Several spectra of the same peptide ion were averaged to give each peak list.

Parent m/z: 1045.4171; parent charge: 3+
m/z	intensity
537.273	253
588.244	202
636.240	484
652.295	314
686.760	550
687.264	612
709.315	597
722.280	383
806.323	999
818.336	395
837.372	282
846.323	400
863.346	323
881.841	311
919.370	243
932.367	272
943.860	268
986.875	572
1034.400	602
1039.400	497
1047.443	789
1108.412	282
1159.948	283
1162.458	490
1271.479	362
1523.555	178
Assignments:
537.273 y5
588.244 b5
636.240 y12^2+
652.295 y6
686.760 y13^2+
687.264 y13^2+ M+1
709.315 y7
722.280 y14^2+
806.323 y16^2+
818.336 b7
837.372 y8
863.346 y17^2+
919.370 b8
986.875 y19^2+
1034.400 b9
1039.400 parent-18^3+
1108.412 y22^2+
1162.458 b11
1271.479 y12
1523.555 b14
Sequence: ESLEETETDGASC[+57.0215]NPAATGGC[+57.0215]C[+57.0215]QGN[+0.9840]GGFTR (confidence 0.90)
Molecular formula: C121H188N38O54S3; Monoisotopic mass: 3133.2295 Da; Intensity explained: 79%; Backbone bonds with an ion: 14 of 29; Order not fixed by the main ion series: E1-E5, T6-E7, G10-A11, S12-C13, P15-A16, G19-C22, G26-R30

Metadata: The sample under study is from Zea mays. Ions fragmented via CID.